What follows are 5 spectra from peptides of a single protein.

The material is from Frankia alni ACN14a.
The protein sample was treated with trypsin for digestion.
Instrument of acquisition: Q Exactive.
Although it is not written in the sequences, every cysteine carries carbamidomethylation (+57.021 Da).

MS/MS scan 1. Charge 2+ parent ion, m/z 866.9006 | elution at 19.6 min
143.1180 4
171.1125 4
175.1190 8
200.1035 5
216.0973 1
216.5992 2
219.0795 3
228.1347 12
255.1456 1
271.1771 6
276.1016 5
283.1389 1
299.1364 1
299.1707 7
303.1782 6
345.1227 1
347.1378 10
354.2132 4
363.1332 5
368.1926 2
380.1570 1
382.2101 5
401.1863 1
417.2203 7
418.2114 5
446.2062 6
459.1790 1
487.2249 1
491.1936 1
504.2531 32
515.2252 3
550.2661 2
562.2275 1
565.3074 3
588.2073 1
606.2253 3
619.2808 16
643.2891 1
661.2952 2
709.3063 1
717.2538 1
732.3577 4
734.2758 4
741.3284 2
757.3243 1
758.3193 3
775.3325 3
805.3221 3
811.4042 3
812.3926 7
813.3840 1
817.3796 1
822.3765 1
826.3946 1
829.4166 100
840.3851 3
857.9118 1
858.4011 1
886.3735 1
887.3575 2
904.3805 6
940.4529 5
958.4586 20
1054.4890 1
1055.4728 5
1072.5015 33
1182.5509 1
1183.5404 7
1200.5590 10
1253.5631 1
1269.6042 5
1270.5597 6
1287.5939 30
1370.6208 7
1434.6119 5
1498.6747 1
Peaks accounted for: a2 = 143.1180; b2 = 171.1125; y1 = 175.1190; int(AGA) = 200.1035; int(SQ) = 216.0973; int(AM[Oxidation]) = 219.0795; b3 = 228.1347; a4 = 271.1771; int(GAM[Oxidation]) = 276.1016; b4 = 299.1707; y2 = 303.1782; int(M[Oxidation]SQ-H2O) = 345.1227; int(AGAM[Oxidation]) = 347.1378; int(M[Oxidation]SQ) = 363.1332; b5-CH4SO = 382.2101; y3 = 417.2203; a5 = 418.2114; b5 = 446.2062; y4-NH3 = 487.2249; y4 = 504.2531; b6-H2O = 515.2252; y5 = 619.2808; b7-H2O = 643.2891; b7 = 661.2952; y12-NH3++ = 709.3063; y6 = 732.3577; b8-H2O = 757.3243; b8-NH3 = 758.3193; b8 = 775.3325; y7-H2O = 811.4042; y7-NH3 = 812.3926; y7 = 829.4166; b9-CH4SO = 840.3851; b9-H2O = 886.3735; b9-NH3 = 887.3575; b9 = 904.3805; y8-H2O = 940.4529; y8 = 958.4586; y9-H2O = 1054.4890; y9-NH3 = 1055.4728; y9 = 1072.5015; y10-H2O = 1182.5509; y10-NH3 = 1183.5404; y10 = 1200.5590; y11-NH3 = 1270.5597; y11 = 1287.5939; y12-CH4SO = 1370.6208; y12 = 1434.6119
Top candidate: VAGAM[Oxidation]SQNEPLDSNQR, probability 99%

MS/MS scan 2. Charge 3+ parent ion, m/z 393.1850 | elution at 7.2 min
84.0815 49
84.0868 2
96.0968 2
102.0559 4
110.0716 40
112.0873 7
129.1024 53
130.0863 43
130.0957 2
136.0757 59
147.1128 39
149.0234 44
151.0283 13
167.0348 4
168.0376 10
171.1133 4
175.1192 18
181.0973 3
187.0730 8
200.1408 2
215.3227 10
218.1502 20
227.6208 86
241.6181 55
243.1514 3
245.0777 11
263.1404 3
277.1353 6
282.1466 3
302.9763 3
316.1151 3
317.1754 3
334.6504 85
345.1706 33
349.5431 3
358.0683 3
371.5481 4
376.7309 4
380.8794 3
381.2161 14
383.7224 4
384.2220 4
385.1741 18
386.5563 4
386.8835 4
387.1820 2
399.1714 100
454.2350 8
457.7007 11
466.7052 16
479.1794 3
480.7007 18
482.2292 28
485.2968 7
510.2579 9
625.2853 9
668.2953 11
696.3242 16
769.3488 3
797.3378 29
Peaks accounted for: imm K-NH3 = 84.0815; imm E = 102.0559; imm H = 110.0716; imm R-NH3 = 112.0873; y1-H2O = 129.1024; y1-NH3 = 130.0863; imm Y = 136.0757; y1 = 147.1128; int(AD) = 187.0730; y2-H2O = 200.1408; y2 = 218.1502; b4++ = 241.6181; int(DE) = 245.0777; b5++ = 277.1353; int(ADE) = 316.1151; a3 = 317.1754; b6++ = 334.6504; b3 = 345.1706; y3 = 381.2161; prec-H2O+++ = 387.1820; b7++ = 399.1714; a4 = 454.2350; int(ADEY) = 479.1794; b8++ = 480.7007; b4 = 482.2292; y4 = 510.2579; y5 = 625.2853; b6 = 668.2953; y6 = 696.3242; b7 = 797.3378
Top candidate: RMGHADEYAK, probability 99%

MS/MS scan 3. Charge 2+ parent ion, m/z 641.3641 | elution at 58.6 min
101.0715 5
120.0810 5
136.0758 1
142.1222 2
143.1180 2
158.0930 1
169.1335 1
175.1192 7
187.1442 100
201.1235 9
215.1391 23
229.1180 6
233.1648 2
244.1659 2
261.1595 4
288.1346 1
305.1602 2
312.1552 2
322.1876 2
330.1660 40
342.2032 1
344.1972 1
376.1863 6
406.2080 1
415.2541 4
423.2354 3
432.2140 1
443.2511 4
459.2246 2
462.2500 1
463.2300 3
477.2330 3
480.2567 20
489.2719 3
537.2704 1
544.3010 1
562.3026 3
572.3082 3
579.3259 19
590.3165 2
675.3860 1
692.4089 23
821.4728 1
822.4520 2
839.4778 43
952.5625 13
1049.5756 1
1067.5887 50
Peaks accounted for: imm F = 120.0810; y1-NH3 = 158.0930; y1 = 175.1192; a2 = 187.1442; int(ID-CO) = 201.1235; b2 = 215.1391; int(ID) = 229.1180; int(IF-CO) = 233.1648; int(IF) = 261.1595; y2-NH3 = 305.1602; b3-H2O = 312.1552; y2 = 322.1876; b3 = 330.1660; int(IDI) = 342.2032; int(DIF) = 376.1863; y3-NH3 = 406.2080; a4 = 415.2541; y3 = 423.2354; b4 = 443.2511; y4-H2O = 462.2500; y4-NH3 = 463.2300; y4 = 480.2567; int(IDIF) = 489.2719; y5-NH3 = 562.3026; b5-H2O = 572.3082; y5 = 579.3259; b5 = 590.3165; y6-NH3 = 675.3860; y6 = 692.4089; y7-H2O = 821.4728; y7-NH3 = 822.4520; y7 = 839.4778; y8 = 952.5625; y9-H2O = 1049.5756; y9 = 1067.5887
Top candidate: TIDIFLVGTFR, probability 99%

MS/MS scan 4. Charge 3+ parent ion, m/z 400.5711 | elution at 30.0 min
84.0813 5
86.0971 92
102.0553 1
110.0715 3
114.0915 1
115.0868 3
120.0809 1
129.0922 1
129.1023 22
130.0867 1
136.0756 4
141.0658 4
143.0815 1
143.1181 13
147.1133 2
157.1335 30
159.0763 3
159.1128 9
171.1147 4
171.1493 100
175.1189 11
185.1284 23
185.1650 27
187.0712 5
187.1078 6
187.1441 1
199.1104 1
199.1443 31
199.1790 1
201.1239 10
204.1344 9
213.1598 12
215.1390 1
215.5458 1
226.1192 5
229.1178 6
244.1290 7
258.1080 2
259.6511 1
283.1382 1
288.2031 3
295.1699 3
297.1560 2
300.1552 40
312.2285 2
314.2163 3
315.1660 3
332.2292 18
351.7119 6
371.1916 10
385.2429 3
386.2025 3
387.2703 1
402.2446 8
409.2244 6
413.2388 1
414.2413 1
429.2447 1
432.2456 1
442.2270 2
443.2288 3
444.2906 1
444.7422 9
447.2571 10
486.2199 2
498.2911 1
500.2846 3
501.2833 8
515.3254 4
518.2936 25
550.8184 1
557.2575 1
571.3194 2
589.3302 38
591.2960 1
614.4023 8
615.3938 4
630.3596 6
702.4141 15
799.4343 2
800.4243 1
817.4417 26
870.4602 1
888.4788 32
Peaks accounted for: imm K-NH3 = 84.0813; imm L/I = 86.0971; int(AA-CO) = 115.0868; y1-H2O = 129.1023; y1-NH3 = 130.0867; int(AA) = 143.0815; y1 = 147.1133; int(IA-CO) = 157.1335; int(AD-CO) = 159.0763; a2 = 171.1493; int(IA) = 185.1284; int(VI-CO) = 185.1650; int(AD) = 187.0712; y2-NH3 = 187.1078; b2 = 199.1443; int(DL-CO) = 201.1239; y2 = 204.1344; int(VI) = 213.1598; int(DL) = 229.1178; int(DK) = 244.1290; int(AAD) = 258.1080; y5++ = 259.6511; y6++ = 295.1699; int(IAD) = 300.1552; b3 = 312.2285; y3-H2O = 314.2163; int(ADK) = 315.1660; y3 = 332.2292; y7++ = 351.7119; int(ADLA) = 371.1916; int(AADK) = 386.2025; y8++ = 409.2244; int(IADL) = 413.2388; y4-H2O = 429.2447; y9++ = 444.7422; y4 = 447.2571; b5 = 498.2911; y5-H2O = 500.2846; y10++ = 501.2833; y5 = 518.2936; y11++ = 550.8184; y6-H2O = 571.3194; y6 = 589.3302; y7 = 702.4141; y8-H2O = 799.4343; y8 = 817.4417; y9-H2O = 870.4602; y9 = 888.4788
Top candidate: VVIADLAADKGK, probability 99%

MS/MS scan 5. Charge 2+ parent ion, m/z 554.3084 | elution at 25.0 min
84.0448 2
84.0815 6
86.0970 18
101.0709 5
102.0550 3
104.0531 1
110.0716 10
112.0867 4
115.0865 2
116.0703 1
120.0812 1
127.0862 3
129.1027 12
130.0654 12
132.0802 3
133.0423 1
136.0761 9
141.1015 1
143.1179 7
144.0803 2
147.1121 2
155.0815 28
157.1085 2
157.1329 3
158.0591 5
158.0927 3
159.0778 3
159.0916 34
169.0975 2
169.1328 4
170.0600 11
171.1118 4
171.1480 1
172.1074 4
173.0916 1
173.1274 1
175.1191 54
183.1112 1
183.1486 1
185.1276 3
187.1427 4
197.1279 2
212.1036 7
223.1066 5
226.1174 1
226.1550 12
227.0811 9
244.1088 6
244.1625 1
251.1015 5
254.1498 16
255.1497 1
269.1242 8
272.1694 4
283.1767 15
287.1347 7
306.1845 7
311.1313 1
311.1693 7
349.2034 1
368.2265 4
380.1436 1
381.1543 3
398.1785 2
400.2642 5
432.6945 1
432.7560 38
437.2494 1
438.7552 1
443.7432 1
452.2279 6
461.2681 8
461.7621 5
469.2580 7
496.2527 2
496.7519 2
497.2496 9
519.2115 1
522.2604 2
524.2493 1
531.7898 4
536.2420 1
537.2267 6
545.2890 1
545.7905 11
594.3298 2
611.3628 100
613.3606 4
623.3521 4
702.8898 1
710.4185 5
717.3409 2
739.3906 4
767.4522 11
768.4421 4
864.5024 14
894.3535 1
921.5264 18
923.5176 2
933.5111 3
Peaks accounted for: imm K-NH3 = 84.0815; imm R-NH3 = 112.0867; int(GP-CO) = 127.0862; int(GP) = 155.0815; y1-H2O = 157.1085; y1-NH3 = 158.0927; imm W = 159.0916; int(VP-CO) = 169.1328; y1 = 175.1191; int(VP) = 197.1279; int(PN) = 212.1036; int(PK) = 226.1550; b2 = 244.1088; int(PGV) = 254.1498; y5++ = 306.1845; int(VPN) = 311.1693; b4 = 398.1785; y3 = 400.2642; y8++ = 432.7560; int(PNPK) = 437.2494; y9++ = 461.2681; a5 = 469.2580; b5 = 497.2496; prec-NH3++ = 545.7905; y5-NH3 = 594.3298; y5 = 611.3628; y7 = 767.4522; y8 = 864.5024; y9 = 921.5264
Top candidate: WGPGVPNPKR, probability 99%

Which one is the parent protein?
3-hydroxyacyl-CoA dehydrogenase (FRAAL3974, Q0RIQ1).

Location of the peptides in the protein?
VVIADLAADKGK (11-22), TIDIFLVGTFR (90-100), VAGAMSQNEPLDSNQR (105-120), WGPGVPNPKR (190-199), RMGHADEYAK (199-208).

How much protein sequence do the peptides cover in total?
Residue count: 58 covered of 234 total (25%).